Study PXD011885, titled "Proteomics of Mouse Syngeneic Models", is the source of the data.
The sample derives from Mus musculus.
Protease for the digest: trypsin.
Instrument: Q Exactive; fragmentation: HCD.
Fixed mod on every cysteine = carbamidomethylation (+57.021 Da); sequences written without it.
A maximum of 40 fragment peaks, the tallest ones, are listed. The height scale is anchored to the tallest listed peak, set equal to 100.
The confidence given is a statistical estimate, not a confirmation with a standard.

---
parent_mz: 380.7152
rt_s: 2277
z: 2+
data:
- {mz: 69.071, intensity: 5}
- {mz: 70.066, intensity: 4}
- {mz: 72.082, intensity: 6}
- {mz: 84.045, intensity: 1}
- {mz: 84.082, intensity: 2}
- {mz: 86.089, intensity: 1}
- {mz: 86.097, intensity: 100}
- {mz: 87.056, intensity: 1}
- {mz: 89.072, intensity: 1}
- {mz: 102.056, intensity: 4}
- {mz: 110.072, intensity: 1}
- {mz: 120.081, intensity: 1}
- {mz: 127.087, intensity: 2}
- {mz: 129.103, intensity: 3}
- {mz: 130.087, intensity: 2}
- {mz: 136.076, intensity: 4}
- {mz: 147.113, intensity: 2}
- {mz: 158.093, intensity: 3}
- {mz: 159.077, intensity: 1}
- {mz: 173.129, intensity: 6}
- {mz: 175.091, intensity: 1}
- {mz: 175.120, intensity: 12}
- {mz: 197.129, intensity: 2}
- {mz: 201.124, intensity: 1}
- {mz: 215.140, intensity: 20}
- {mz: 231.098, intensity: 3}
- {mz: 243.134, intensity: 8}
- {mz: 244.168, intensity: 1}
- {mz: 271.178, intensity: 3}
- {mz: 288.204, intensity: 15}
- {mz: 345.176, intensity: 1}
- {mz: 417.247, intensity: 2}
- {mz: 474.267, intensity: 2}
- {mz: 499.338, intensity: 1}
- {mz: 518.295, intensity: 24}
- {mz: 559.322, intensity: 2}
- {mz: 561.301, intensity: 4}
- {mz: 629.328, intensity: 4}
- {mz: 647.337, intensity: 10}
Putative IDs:
  LEAGDKK: low
Annotation:
84.045 immonium E-H2O
84.082 immonium K-NH3
86.097 immonium L/I
102.056 immonium E
129.103 y1-H2O+
130.087 y1-NH3+
147.113 y1+
215.140 a2+
243.134 b2+
518.295 y5+
629.328 y6-H2O+
647.337 y6+